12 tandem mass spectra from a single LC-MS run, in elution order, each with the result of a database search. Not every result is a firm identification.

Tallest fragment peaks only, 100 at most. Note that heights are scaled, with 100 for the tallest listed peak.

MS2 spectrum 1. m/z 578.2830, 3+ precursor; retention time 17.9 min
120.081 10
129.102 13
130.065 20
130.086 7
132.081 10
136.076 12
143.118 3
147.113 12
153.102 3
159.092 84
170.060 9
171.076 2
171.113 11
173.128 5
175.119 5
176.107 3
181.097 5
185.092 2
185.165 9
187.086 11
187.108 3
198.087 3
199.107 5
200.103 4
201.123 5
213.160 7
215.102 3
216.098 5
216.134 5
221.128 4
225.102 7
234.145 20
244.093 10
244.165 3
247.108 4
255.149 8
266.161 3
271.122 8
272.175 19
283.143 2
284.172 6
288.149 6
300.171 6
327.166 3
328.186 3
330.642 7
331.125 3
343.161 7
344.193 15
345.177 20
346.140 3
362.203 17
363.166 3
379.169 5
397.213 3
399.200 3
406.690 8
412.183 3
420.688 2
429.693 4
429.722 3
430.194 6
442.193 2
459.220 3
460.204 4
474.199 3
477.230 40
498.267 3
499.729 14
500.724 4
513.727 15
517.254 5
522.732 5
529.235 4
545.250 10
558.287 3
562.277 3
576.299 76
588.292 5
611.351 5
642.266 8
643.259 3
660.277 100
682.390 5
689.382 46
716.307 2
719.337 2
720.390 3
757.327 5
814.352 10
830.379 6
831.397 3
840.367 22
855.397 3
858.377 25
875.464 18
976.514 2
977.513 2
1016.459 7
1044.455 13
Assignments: none
Interpretation: unidentified
Observed mass: 1731.827 Da

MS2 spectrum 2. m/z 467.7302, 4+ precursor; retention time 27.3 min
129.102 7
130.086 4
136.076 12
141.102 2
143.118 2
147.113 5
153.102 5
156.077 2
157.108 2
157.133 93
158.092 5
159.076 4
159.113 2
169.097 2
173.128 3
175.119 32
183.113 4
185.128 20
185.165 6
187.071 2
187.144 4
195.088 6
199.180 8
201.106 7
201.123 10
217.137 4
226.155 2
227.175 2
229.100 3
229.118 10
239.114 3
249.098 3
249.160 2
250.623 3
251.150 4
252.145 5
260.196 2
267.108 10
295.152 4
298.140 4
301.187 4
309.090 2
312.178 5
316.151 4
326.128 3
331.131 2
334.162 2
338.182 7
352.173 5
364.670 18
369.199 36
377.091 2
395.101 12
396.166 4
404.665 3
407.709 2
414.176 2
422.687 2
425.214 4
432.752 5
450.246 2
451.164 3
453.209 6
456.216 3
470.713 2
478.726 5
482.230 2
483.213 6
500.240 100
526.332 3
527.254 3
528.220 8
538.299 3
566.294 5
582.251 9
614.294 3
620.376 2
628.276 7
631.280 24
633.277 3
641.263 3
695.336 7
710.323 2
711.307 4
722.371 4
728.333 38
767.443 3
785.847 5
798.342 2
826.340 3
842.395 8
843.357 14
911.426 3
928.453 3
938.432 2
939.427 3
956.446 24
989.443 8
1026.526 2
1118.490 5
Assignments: 175.119 [y1], 312.178 [y2], 369.199 [y3], 500.240 [y4], 250.623 [y4 2+], 631.280 [y5], 728.333 [y6], 364.670 [y6 2+], 989.443 [y8], 1118.490 [y9], 628.276 [y10 2+], 229.118 [b2], 1026.526 [b9], 157.108 [y1-H2O], 158.092 [y1-NH3], 295.152 [y2-NH3], 352.173 [y3-NH3], 482.230 [y4-H2O], 483.213 [y4-NH3], 711.307 [y6-NH3], 201.123 [a2], 157.133 [IA-CO internal], 159.076 [AS internal], 185.128 [IA internal], 195.088 [GH internal], 199.180 [II-CO internal], 201.106 [PM-CO internal], 227.175 [II internal], 229.100 [PM internal], 239.114 [HE-CO internal], 249.098 [HE-H2O internal], 251.150 [LH internal], 267.108 [HE internal], 326.128 [MGH internal], 338.182 [SLH internal], 396.166 [HEF-H2O internal], 414.176 [HEF internal], 528.220 [HEFN internal]
Interpretation: N(deam)IIASLHEFNPMMGHR (confidence 98%)
Calculated mass: 1866.8869 Da | Precursor mass error: +2.6 ppm | Bonds covered: 11 of 15 | Observed mass: 1866.892 Da | Order not fixed by the main ion series: N1-I2, I3-L6

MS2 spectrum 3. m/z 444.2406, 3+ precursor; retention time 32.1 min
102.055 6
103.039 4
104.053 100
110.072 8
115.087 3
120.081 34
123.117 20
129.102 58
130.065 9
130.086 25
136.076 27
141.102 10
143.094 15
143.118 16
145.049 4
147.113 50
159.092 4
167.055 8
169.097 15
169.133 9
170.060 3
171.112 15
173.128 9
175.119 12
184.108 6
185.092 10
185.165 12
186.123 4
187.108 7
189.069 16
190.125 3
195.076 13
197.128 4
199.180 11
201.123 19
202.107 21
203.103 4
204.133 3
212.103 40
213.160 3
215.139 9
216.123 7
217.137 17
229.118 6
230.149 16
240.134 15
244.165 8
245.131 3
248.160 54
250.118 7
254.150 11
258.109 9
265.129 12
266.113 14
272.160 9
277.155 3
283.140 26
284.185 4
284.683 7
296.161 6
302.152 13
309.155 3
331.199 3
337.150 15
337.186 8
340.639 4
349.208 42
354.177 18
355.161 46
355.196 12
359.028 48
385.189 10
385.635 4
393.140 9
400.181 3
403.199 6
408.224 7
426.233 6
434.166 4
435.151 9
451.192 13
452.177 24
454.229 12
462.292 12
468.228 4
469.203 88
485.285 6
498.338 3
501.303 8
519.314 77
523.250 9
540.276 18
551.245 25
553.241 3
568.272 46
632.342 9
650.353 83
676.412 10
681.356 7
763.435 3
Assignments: 147.113 [y1], 248.160 [y2], 349.208 [y3], 462.292 [y4], 519.314 [y5], 650.353 [y6], 763.435 [y7], 185.092 [b2], 129.102 [y1-H2O], 130.086 [y1-NH3], 230.149 [y2-H2O], 331.199 [y3-H2O], 501.303 [y5-H2O], 632.342 [y6-H2O], 254.150 [GLT-H2O internal], 272.160 [GLT internal], 302.152 [IMG internal], 403.199 [MGLT internal], 104.053 [immonium M]
Interpretation: SPAPDVIMGLTTK picked at isotope +1 (confidence 99%)
Calculated mass: 1328.7010 Da | Bonds covered: 8 of 12 | Observed mass: 1329.700 Da (M+1 peak) | Order not fixed by the main ion series: S1-P2, A3-V6

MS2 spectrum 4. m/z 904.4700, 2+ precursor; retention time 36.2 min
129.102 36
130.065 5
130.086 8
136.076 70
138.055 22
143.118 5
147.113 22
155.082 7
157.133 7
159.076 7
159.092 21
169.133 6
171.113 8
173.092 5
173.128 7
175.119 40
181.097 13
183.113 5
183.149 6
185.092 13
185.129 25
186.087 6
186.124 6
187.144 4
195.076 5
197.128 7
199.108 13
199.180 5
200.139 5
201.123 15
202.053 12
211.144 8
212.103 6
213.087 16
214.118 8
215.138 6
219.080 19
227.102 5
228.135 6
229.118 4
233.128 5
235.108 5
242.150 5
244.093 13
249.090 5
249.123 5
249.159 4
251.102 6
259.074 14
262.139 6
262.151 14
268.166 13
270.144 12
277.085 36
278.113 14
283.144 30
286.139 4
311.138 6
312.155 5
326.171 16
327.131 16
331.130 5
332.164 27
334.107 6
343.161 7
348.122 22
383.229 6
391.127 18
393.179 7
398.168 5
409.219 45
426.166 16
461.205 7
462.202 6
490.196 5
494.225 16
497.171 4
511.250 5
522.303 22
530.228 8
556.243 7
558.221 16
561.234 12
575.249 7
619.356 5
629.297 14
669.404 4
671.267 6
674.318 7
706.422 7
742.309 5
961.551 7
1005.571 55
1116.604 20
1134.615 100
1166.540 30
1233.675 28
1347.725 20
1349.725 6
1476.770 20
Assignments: 175.119 [y1], 262.151 [y2], 409.219 [y3], 522.303 [y4], 706.422 [y6], 1005.571 [y9], 1134.615 [y10], 1233.675 [y11], 1347.725 [y12], 1476.770 [y13], 185.129 [b2], 332.164 [b3], 461.205 [b4], 575.249 [b5], 674.318 [b6], 1116.604 [y10-H2O], 268.166 [b3-CH4SO], 511.250 [b5-CH4SO], 558.221 [b5-NH3], 157.133 [a2], 270.144 [PTA internal], 343.161 [ENV internal], 348.122 [AM(ox)E internal], 383.229 [PTAL internal], 391.127 [M(ox)EN internal], 490.196 [M(ox)ENV internal]
Interpretation: LAM(ox)ENVETPTALIFSR (confidence 99%)
Calculated mass: 1806.9186 Da | Precursor mass error: +3.8 ppm | Bonds covered: 11 of 15 | Observed mass: 1806.925 Da | Order not fixed by the main ion series: L1-A2, T8-T10, A11-L12

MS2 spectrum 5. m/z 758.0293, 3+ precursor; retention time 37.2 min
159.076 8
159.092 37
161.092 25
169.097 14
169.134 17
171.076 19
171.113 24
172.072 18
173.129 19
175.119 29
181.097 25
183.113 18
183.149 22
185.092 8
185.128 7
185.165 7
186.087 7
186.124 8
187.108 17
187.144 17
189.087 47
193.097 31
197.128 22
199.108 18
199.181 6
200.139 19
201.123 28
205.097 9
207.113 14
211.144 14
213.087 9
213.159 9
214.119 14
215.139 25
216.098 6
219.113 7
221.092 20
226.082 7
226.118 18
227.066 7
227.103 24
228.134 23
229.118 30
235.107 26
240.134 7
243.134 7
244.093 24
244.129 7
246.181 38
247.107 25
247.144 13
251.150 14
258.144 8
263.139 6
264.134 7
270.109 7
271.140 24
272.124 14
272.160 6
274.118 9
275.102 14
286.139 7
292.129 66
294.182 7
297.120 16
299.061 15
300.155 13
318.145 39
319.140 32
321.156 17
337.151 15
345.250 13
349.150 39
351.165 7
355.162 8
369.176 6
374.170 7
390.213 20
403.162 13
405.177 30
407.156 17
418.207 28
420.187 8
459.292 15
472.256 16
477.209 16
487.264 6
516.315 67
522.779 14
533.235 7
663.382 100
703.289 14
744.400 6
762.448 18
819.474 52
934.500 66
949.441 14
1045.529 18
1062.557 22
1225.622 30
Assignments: 246.181 [y2], 345.250 [y3], 173.129 [y3 2+], 459.292 [y4], 516.315 [y5], 663.382 [y6], 762.448 [y7], 819.474 [y8], 934.500 [y9], 1062.557 [y10], 1225.622 [y11], 189.087 [b2], 1045.529 [y10-NH3], 522.779 [y10-H2O 2+], 171.076 [b2-H2O], 318.145 [b3-H2O], 405.177 [b4-H2O], 161.092 [a2], 186.087 [GAG internal], 271.140 [GNV internal], 272.124 [DGV internal], 292.129 [AGY internal], 319.140 [FGN internal], 349.150 [GYQ internal], 407.156 [YQD internal], 418.207 [VFGN internal], 420.187 [QYQ internal]
Interpretation: STFSM(ox)GAGYQYQDGVFGNVVK picked at isotope +1 (confidence 90%)
Calculated mass: 2270.0314 Da | Bonds covered: 11 of 20 | Observed mass: 2271.066 Da (M+1 peak) | Order not fixed by the main ion series: S1-T2, F3-Q10, V20-K21

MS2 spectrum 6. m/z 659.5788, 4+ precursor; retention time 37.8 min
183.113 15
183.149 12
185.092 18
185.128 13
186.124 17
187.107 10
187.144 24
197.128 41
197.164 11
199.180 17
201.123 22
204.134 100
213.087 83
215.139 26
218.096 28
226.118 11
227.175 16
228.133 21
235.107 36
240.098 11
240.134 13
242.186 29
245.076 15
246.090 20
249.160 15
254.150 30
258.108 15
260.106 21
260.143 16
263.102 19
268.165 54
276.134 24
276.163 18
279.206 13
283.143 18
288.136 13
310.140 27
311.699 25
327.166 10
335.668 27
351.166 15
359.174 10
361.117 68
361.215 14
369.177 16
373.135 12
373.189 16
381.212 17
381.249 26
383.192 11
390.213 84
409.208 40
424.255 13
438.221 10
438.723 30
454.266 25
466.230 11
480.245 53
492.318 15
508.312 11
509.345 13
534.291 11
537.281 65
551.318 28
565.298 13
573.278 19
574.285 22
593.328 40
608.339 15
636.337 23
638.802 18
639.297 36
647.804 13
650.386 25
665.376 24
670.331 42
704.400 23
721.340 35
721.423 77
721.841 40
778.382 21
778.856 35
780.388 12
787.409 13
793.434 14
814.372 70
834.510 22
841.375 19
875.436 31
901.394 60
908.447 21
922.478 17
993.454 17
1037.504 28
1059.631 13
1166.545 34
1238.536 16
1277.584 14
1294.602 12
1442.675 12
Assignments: none
Interpretation: no peptide assigned
Observed mass: 2634.286 Da

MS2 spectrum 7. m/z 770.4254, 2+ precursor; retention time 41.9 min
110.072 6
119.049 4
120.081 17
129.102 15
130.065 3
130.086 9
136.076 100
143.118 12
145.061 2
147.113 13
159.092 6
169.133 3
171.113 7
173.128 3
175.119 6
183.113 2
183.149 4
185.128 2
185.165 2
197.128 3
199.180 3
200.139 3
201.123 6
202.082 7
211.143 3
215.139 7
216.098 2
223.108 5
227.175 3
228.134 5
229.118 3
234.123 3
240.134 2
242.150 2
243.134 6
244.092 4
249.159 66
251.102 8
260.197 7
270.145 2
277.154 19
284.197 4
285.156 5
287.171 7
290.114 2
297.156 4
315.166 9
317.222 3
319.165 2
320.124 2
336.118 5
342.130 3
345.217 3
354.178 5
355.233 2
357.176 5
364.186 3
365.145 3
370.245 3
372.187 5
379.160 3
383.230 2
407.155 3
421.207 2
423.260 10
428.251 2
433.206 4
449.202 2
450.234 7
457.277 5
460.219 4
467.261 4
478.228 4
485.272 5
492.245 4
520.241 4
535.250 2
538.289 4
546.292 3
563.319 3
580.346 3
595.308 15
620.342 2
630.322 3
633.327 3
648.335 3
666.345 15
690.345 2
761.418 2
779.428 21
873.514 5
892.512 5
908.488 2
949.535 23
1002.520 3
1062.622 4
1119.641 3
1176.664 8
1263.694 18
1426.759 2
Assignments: none
Interpretation: unidentified
Observed mass: 1538.836 Da

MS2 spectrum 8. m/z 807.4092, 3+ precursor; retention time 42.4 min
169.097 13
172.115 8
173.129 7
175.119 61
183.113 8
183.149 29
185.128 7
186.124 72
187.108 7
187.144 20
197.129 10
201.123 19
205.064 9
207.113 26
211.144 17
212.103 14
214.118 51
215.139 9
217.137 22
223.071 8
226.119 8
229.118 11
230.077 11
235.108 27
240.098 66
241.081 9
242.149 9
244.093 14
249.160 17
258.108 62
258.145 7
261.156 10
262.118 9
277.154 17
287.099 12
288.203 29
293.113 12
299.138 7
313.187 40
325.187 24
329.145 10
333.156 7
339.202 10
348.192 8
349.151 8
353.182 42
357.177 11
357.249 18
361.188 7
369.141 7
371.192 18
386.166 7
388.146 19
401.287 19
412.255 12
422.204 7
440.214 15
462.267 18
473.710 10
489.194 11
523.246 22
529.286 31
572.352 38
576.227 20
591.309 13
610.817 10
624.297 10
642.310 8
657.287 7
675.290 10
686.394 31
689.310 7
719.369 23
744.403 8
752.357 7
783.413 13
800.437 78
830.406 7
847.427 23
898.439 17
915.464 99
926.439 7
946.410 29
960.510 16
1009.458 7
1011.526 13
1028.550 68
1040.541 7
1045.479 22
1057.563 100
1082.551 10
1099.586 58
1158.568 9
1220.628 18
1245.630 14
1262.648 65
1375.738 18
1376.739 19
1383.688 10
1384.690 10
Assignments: 175.119 [y1], 288.203 [y2], 462.267 [y4], 591.309 [y5], 719.369 [y6], 847.427 [y7], 960.510 [y8], 1057.563 [y9], 529.286 [y9 2+], 1220.628 [y10], 610.817 [y10 2+], 1383.688 [y11], 214.118 [b2], 313.187 [b3], 412.255 [b4], 744.403 [b7], 830.406 [y7-NH3], 1040.541 [y9-NH3], 186.124 [a2], 333.156 [FNA internal], 339.202 [PLQ internal], 349.151 [NAY internal], 361.188 [VFN internal], 386.166 [QQE internal], 1384.690 [y11 isotope]
Interpretation: NVVVFNAYEYYPLQQESSLR picked at isotope +1 (confidence 99%)
Calculated mass: 2418.1856 Da | Bonds covered: 14 of 19 | Observed mass: 2419.206 Da (M+1 peak) | Order not fixed by the main ion series: N1-V2, F5-A7, Y8-E9

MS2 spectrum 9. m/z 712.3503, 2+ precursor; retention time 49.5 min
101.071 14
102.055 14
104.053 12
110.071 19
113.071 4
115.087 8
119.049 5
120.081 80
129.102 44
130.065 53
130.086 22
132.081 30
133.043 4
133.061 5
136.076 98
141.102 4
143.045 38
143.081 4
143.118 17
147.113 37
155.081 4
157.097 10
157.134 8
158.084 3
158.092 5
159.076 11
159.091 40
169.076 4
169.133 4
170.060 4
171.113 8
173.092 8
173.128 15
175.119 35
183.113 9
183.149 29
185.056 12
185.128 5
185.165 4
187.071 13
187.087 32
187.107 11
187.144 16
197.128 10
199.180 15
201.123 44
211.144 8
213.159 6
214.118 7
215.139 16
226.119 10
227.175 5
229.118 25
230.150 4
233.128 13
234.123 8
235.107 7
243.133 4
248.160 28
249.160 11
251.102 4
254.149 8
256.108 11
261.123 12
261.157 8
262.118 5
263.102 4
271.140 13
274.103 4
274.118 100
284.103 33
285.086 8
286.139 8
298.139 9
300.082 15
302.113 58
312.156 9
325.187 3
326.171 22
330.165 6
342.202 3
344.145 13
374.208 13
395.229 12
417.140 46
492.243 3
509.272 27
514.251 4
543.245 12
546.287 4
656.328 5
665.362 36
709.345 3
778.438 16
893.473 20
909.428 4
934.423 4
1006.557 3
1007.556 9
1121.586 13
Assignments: 147.113 [y1], 248.160 [y2], 395.229 [y3], 509.272 [y4], 665.362 [y6], 778.438 [y7], 893.473 [y8], 1006.557 [y9], 1121.586 [y10], 302.113 [b2], 417.140 [b3], 129.102 [y1-H2O], 130.086 [y1-NH3], 230.150 [y2-H2O], 492.243 [y4-NH3], 284.103 [b2-H2O], 274.118 [a2], 271.140 [GVN internal], 286.139 [DLG internal], 342.202 [LDL internal], 344.145 [DLD internal], 120.081 [immonium F], 159.091 [immonium W], 1007.556 [y9 isotope]
Interpretation: DWDLDLGVNFTK picked at isotope +1 (confidence 99%)
Calculated mass: 1421.6827 Da | Bonds covered: 9 of 11 | Observed mass: 1422.686 Da (M+1 peak) | Order not fixed by the main ion series: D1-W2, G7-V8

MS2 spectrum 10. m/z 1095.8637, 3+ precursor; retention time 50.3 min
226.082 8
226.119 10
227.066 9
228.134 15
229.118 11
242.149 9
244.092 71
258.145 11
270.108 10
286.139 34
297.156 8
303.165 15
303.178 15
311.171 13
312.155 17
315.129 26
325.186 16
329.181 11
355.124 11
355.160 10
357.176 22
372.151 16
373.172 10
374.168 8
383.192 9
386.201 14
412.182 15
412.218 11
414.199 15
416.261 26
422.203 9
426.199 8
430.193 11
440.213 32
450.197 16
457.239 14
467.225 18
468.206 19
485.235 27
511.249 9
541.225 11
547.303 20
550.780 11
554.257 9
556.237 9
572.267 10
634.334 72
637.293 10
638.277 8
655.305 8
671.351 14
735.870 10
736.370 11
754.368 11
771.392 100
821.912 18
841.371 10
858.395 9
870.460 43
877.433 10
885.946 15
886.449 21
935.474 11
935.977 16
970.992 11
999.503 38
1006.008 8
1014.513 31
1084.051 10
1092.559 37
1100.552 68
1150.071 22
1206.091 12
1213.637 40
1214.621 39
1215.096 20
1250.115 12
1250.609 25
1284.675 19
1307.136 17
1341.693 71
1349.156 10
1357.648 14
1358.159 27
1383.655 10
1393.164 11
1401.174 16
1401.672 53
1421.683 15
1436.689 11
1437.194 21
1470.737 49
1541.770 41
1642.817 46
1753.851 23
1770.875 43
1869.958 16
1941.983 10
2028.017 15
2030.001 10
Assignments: 303.178 [y2], 416.261 [y3], 547.303 [y4], 634.334 [y5], 771.392 [y6], 386.201 [y6 2+], 870.460 [y7], 999.503 [y8], 1100.552 [y9], 550.780 [y9 2+], 1213.637 [y10], 1284.675 [y11], 1341.693 [y12], 671.351 [y12 2+], 1470.737 [y13], 735.870 [y13 2+], 1541.770 [y14], 1642.817 [y15], 821.912 [y15 2+], 1770.875 [y16], 885.946 [y16 2+], 1869.958 [y17], 935.474 [y17 2+], 970.992 [y18 2+], 2028.017 [y19], 1014.513 [y19 2+], 1250.115 [y24 2+], 1307.136 [y25 2+], 1357.648 [y26 2+], 1401.174 [y27 2+], 1436.689 [y28 2+], 286.139 [b3], 414.199 [b4], 485.235 [b5], 572.267 [b6], 858.395 [b9], 754.368 [y6-NH3], 1753.851 [y16-NH3], 877.433 [y16-NH3 2+], 1006.008 [y19-NH3 2+], 467.225 [b5-H2O], 468.206 [b5-NH3], 554.257 [b6-H2O], 655.305 [b7-H2O], 841.371 [b9-NH3], 258.145 [a3], 457.239 [a5], 228.134 [VQ internal], 229.118 [LD internal], 242.149 [LQ internal], 244.092 [DQ internal], 311.171 [VQT-H2O internal], 315.129 [DQA internal], 329.181 [VQT internal], 357.176 [LDQ internal], 373.172 [DGIS internal], 374.168 [ASTN internal], 430.193 [QTAE internal], 736.370 [y13 2+ isotope], 886.449 [y16 2+ isotope], 935.977 [y17 2+ isotope], 1250.609 [y24 2+ isotope], 1358.159 [y26 2+ isotope], 1437.194 [y28 2+ isotope]
Interpretation: GLDQASTNAS(fo)DGISAVQTAEGALTEVHSMLQR (confidence 85%)
Calculated mass: 3284.5579 Da | Precursor mass error: +3.5 ppm | Bonds covered: 25 of 31 | Observed mass: 3284.569 Da | Order not fixed by the main ion series: G1-D3, S10-I13, Q31-R32

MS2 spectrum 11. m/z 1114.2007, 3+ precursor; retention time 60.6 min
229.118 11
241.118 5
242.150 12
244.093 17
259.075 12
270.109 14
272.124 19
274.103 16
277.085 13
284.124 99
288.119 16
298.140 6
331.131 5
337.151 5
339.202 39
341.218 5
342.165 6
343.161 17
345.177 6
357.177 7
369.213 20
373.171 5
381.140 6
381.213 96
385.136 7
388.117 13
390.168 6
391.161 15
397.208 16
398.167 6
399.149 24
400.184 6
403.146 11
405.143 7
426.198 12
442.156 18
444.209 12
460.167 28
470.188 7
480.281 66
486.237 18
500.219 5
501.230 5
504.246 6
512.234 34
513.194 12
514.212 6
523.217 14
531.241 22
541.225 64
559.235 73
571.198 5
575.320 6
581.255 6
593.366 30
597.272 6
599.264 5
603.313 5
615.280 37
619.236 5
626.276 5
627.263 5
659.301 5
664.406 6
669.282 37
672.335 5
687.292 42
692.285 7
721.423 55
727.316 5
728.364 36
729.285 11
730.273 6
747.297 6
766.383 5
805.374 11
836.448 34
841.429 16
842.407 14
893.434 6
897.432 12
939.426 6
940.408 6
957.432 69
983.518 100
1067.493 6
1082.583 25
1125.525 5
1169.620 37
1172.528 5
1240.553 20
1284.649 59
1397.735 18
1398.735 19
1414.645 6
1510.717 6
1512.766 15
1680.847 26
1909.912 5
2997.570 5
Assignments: 381.213 [y3], 480.281 [y4], 593.366 [y5], 664.406 [y6], 288.119 [b3], 403.146 [b4], 460.167 [b5], 559.235 [b6], 687.292 [b7], 897.432 [b9], 270.109 [b3-H2O], 385.136 [b4-H2O], 442.156 [b5-H2O], 541.225 [b6-H2O], 669.282 [b7-H2O], 531.241 [a6], 659.301 [a7], 272.124 [DGV internal], 274.103 [TDG internal], 284.124 [DPA internal], 339.202 [QPI internal], 343.161 [IND internal], 357.177 [EIN internal], 373.171 [TDGV internal], 397.208 [PADI internal], 398.167 [NDPA internal], 399.149 [DPAD internal], 400.184 [DGVQ internal], 512.234 [PADID internal], 599.264 [PADIDS internal]
Interpretation: DATDGVQPIQMEINDPADIDSVFDSAIVYAK picked at isotope +3 (confidence 65%) / DATDGVQPIQMEIN(deam)DPADIDSVFDSAIVYAK picked at isotope +2 (confidence 20%)
Observed mass: 3339.580 Da (M+3 peak)

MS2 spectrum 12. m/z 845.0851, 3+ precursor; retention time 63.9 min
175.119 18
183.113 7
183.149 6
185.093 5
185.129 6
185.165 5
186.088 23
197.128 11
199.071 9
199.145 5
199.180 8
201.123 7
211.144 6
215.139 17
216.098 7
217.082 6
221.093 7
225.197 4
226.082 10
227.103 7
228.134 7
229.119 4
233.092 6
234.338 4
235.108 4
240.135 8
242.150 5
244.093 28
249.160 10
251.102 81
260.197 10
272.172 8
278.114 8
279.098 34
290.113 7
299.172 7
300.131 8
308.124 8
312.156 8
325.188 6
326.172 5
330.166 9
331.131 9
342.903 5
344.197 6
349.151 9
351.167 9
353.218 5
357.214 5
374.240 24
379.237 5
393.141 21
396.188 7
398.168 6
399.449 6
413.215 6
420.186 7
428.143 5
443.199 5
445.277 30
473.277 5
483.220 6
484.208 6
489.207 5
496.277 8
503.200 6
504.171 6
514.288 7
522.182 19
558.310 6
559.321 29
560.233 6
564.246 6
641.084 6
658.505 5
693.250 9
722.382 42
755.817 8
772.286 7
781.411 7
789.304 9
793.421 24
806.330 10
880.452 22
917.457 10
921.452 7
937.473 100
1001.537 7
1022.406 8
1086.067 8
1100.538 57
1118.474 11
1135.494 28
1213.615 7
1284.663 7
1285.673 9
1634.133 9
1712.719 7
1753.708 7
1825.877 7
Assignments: 260.197 [y2], 374.240 [y3], 445.277 [y4], 559.321 [y5], 722.382 [y6], 793.421 [y7], 880.452 [y8], 937.473 [y9], 1100.538 [y10], 1213.615 [y11], 1284.663 [y12], 279.098 [b2], 393.141 [b3], 522.182 [b4], 693.250 [b6], 806.330 [b7], 1022.406 [b9], 1135.494 [b10], 357.214 [y3-NH3], 504.171 [b4-H2O], 789.304 [b7-NH3], 251.102 [a2], 183.113 [LS-H2O internal], 185.129 [LA internal], 186.088 [NA internal], 199.071 [SE-H2O internal], 201.123 [LS internal], 216.098 [GSA internal], 217.082 [SE internal], 221.093 [YG internal], 226.082 [NE-H2O internal], 228.134 [NI internal], 235.108 [AY internal], 244.093 [NE internal], 278.114 [YN internal], 290.113 [YGS-H2O internal], 299.172 [ANI internal], 300.131 [NAN internal], 308.124 [YGS internal], 312.156 [LSE-H2O internal], 330.166 [LSE internal], 349.151 [AYN internal], 413.215 [NANI internal], 420.186 [AYNA internal], 1285.673 [y12 isotope]
Interpretation: DYNENGLSELLALYGSAYNANIK picked at isotope +1 (confidence 99%)
Calculated mass: 2531.2180 Da | Bonds covered: 18 of 22 | Observed mass: 2532.233 Da (M+1 peak) | Order not fixed by the main ion series: D1-Y2, N5-G6, S8-E9, I22-K23

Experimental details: Protease used: trypsin. The peptide ions were fragmented by HCD; the mass spectrometer was Q Exactive.